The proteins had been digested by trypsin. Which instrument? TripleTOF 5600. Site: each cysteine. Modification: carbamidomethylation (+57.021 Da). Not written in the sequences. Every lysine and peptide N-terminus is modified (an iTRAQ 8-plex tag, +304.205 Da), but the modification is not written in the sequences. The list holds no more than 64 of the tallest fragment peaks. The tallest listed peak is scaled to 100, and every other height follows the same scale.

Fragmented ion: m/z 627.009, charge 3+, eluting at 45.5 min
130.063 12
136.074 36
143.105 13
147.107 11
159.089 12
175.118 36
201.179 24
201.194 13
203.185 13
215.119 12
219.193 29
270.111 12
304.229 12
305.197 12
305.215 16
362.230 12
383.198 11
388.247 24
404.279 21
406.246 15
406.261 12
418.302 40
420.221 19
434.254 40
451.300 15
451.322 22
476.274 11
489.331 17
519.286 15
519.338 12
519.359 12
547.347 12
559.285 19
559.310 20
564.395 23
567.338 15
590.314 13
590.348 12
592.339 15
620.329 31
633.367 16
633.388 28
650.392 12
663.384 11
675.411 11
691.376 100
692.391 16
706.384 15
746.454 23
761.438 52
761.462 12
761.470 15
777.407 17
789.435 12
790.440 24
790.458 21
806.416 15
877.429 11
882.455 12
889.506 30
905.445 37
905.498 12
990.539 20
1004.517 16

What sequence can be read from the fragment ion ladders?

The precursor has m/z 627.009 and charge 3+, which gives a neutral mass of 1878.005 Da.

The y ions, taken from the C-terminus, build up from water plus a proton (19.018):
y1 175.118: +156.100 = R
y ion 420.221: +245.103 = a mass that would fit M + N
y ion 519.286: +99.065 = V
y ion 590.314: +71.028 = A
y ion 877.429: +287.115 = a mass that would fit T + W
Step from the last y ion to MH+: 1001.58 = residues left unassigned

The b series goes from the N-terminus, and its starting value is a proton (1.007):
b1 434.254: +433.247 = E with the terminal +304.21
b2 620.329: +186.075 = W
b3 691.376: +71.047 = A
b4 790.440: +99.064 = V
b5 889.506: +99.066 = V

b 889.506 plus y 877.429 differs from the neutral mass plus two protons by 113.08 = L/I

Result: EWAVVL[287.115]AV[245.103]R, incomplete where a mass is shown. Leu and Ile weigh the same, so both are written L.

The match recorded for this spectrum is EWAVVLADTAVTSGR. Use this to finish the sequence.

ADT weighs 287.112, for the gap of 287.115.
TSG weighs 245.101, for the gap of 245.103.
The peptide's calculated mass is 1878.015 Da.

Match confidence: 99%
Matched peaks:
  159.089 imm. W
  175.118 y1
  406.261 a1
  420.221 y4
  434.254 b1
  519.286 y5
  590.314 y6
  592.339 a2
  620.329 b2
  663.384 a3
  691.376 b3
  790.440 b4
  806.416 y8
  877.429 y9
  889.506 b5
  990.539 y10